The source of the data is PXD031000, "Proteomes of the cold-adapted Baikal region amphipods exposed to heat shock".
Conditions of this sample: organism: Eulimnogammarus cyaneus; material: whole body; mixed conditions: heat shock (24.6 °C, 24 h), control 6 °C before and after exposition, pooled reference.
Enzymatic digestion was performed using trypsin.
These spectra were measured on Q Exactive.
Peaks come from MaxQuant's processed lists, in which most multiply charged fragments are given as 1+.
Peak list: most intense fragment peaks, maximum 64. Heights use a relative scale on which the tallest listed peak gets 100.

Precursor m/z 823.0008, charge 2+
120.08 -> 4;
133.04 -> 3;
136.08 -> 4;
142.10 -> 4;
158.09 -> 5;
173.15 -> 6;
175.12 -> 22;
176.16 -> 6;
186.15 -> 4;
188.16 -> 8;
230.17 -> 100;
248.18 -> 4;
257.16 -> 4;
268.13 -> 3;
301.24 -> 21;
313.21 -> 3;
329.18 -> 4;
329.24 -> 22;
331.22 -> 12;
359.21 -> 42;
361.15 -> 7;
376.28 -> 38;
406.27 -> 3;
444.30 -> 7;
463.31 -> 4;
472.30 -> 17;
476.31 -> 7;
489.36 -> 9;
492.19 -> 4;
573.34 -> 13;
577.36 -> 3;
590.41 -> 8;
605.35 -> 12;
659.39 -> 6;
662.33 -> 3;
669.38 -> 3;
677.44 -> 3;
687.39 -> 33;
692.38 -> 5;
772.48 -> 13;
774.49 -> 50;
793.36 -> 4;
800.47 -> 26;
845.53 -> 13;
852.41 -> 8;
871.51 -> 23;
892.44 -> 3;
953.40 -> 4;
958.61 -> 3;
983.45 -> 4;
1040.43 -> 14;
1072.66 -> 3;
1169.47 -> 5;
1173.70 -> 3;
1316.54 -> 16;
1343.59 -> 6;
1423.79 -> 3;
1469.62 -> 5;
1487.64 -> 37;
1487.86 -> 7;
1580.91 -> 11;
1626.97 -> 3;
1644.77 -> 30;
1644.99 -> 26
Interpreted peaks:
- 230.17: tag ion
- 329.18: int(ITN)
- 331.22: a1
- 359.21: b1
- 376.28: y1
- 444.30: a2
- 472.30: b2
- 489.36: y2
- 573.34: b3
- 590.41: y3
- 659.39: a4
- 669.38: b4-H2O
- 677.44: y4
- 687.39: b4
- 772.48: a5
- 774.49: y5
- 800.47: b5
- 845.53: y6
- 871.51: b6
- 958.61: y7
- 1072.66: y8
- 1173.70: y9
- 1644.99: parent
Possible sequences:
1) [+229.1629]-EITNLAPSTIK[+229.1629] (very strong)
Molecular formula: C68[13C]8H131N15[15N]2O22
Calculated monoisotopic mass: 1643.9864 Da
Mass error: +0.4 ppm
Intensity explained: 58%
Bond coverage: 10 of 10
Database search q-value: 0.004
Neutral mass: 1643.987 Da
Residues the ladder does not order: none